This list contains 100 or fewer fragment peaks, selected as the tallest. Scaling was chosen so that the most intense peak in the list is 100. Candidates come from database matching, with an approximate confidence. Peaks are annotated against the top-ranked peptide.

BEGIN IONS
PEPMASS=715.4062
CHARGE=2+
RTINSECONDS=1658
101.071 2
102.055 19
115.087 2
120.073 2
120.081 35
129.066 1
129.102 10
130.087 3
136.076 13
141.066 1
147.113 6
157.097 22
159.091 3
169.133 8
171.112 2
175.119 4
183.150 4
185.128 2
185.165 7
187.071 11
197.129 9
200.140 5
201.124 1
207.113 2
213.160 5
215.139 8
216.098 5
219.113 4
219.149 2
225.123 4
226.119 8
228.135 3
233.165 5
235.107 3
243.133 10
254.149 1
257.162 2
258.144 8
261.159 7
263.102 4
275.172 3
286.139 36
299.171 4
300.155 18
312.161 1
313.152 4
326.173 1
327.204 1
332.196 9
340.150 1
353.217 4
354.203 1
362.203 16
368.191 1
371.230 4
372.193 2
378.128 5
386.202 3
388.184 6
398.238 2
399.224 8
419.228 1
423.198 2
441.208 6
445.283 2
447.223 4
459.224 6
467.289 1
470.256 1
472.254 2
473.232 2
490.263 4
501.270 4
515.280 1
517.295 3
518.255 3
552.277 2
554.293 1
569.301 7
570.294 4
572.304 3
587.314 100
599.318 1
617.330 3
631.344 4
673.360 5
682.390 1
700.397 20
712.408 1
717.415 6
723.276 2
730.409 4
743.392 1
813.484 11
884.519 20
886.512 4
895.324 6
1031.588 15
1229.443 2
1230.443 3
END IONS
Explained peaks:
y1 +K	147.113
y2 +Q	275.172
y3 +S	362.203
y4 +Q	490.263
y5 +P	587.314
y6 +I	700.397
y7 +L	813.484
y8 +A	884.519
y9 +F	1031.588
b2 +VG	157.097
b3 +E	286.139
b4 +L	399.224
b6 +FA	617.330
b7 +L	730.409
y1-NH3	130.087
y2-H2O	257.162
y4-H2O	472.254
y4-NH3	473.232
y5-H2O	569.301
y6-H2O	682.390
y7-H2O^2	398.238
b6-H2O	599.318
b7-H2O	712.408
a2	129.102
a3	258.144
a4	371.230
internal AL	185.128
internal GE	187.071
internal EL-CO	215.139
internal QS	216.098
internal FA	219.113
internal EL-H2O	225.123
internal PQ	226.119
internal LF-CO	233.165
internal EL	243.133
internal LF	261.159
internal GEL	300.155
internal PQS	313.152
internal LFA	332.196
internal PQSQ	441.208
internal LFAL	445.283
internal GELF	447.223
imm(Q)	101.071
imm(E)	102.055
imm(F)	120.081
Call: VGELFALIPQSQK (prob. 99%)
Modified residues: none | Chemical formula: C66H108N16O19 | Theoretical neutral mass: 1428.7977 Da | Precursor mass error: +0.1 ppm | Cleavages seen: 11 of 12 | Observed mass: 1428.798 Da | Residues whose order the peaks leave open: V1-G2

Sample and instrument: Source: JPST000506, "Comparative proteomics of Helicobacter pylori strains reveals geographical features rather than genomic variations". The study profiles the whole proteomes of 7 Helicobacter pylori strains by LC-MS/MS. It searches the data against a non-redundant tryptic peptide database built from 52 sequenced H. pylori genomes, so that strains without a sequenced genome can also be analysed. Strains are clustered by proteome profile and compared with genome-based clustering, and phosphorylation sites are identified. Experimental condition: organism: Helicobacter pylori. Enzymatic digestion was performed using trypsin.